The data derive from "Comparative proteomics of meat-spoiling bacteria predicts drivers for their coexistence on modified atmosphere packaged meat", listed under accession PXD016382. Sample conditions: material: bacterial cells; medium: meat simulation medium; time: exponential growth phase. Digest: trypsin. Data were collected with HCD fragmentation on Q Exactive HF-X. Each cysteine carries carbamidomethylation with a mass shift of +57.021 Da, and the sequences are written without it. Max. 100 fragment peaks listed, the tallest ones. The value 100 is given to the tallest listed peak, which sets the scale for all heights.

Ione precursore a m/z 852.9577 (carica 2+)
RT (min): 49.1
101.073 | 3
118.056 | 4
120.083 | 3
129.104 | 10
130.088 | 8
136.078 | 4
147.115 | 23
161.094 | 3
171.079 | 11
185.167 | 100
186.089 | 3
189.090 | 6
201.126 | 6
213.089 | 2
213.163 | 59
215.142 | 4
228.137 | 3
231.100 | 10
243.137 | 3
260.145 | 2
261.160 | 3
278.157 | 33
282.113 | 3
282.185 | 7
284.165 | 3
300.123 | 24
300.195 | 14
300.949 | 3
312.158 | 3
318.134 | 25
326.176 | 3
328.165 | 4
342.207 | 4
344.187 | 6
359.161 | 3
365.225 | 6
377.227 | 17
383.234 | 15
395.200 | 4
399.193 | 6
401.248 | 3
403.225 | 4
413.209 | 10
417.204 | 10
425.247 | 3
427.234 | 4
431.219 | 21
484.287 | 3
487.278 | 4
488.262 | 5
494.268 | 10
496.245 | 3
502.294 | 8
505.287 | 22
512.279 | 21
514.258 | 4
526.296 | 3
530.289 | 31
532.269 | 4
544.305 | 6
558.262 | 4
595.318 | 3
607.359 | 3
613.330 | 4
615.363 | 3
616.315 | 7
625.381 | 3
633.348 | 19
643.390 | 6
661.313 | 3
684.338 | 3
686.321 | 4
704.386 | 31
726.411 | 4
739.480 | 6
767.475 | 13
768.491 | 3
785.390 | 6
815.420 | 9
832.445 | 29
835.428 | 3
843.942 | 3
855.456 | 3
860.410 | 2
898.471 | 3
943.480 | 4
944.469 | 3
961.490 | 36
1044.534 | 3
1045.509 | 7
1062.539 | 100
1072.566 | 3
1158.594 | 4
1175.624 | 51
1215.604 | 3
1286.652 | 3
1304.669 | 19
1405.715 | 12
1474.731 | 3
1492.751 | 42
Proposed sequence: VISTEITEQAQQVMK [high, 99%]
Monoisotopic mass: 1703.8764 Da
Cleavages seen: 13 of 14
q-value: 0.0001
Organism: Carnobacterium maltaromaticum
Measured neutral mass: 1703.901 Da
Stretches of unproven order: V1-I2
Marked peaks:
185.167,a2
1062.539,y9
213.163,b2
1175.624,y10
1492.751,y13
961.490,y8
278.157,y2
530.289,b5
704.386,y6
832.445,y7
318.134,STE internal
300.123,STE-H2O internal
147.115,y1
505.287,y4
431.219,ISTE internal
512.279,b5-H2O
1304.669,y11
633.348,y5
377.227,y3
383.234,b4-H2O
300.195,b3
1405.715,y12
171.079,ST-H2O internal
129.104,y1-H2O
231.100,TE internal
815.420,y7-NH3
130.088,y1-NH3
502.294,a5
282.185,b3-H2O
1045.509,y9-NH3
616.315,y5-NH3
189.090,ST internal
201.126,IS internal
344.187,TEI internal
488.262,y4-NH3
328.165,QAQ internal
215.142,IT internal
943.480,y8-H2O
427.234,AQQV internal
1158.594,y10-NH3
487.278,y4-H2O
726.411,b7-H2O
944.469,y8-NH3
326.176,TEI-H2O internal
1474.731,y13-H2O
1072.566,b10
401.248,b4
161.094,ST-CO internal
1286.652,y11-H2O
243.137,EI internal
359.161,TEQ internal
1044.534,y9-H2O
228.137,QV internal
101.073,Imm-Q
855.456,b8-H2O
213.089,TE-H2O internal
260.145,y2-H2O